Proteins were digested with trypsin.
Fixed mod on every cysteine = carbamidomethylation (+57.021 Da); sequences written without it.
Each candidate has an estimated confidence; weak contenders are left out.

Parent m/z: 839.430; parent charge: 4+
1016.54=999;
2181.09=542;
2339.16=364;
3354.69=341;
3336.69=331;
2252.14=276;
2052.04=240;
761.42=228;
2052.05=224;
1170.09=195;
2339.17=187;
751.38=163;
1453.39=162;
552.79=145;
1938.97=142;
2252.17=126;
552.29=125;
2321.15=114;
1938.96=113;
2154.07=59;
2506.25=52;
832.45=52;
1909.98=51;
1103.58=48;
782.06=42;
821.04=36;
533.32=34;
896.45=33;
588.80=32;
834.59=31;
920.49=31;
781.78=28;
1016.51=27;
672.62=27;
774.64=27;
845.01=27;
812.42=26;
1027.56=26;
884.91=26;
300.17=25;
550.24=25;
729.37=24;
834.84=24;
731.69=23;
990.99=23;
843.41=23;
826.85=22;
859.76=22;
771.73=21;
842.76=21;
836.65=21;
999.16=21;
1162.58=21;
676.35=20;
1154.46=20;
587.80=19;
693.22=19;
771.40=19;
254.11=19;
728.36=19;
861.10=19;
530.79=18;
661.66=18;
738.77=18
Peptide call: TVVLGIRPEDIHDSQMFIEASPSAPMTSVVK (very likely)
Mods: none
Formula: C147H240N38O47S2
Share of listed intensity explained: 63%
Bonds covered: 9 of 30
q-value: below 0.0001
Measured neutral mass: 3353.691 Da
Identified fragments:
y10 1016.54
b19 2181.09
parent 3354.69
b20 2252.14
y7 761.42
b18 2052.05
b21^2 1170.09
b21 2339.17
b20^3 751.38
y11^2 M+1 552.79
b17 1938.97
y11^2 552.29
b21-H2O 2321.15
b23-NH3 2506.25
y8 832.45
y11 1103.58
y5 533.32
b16^2 896.45
y12^2 587.80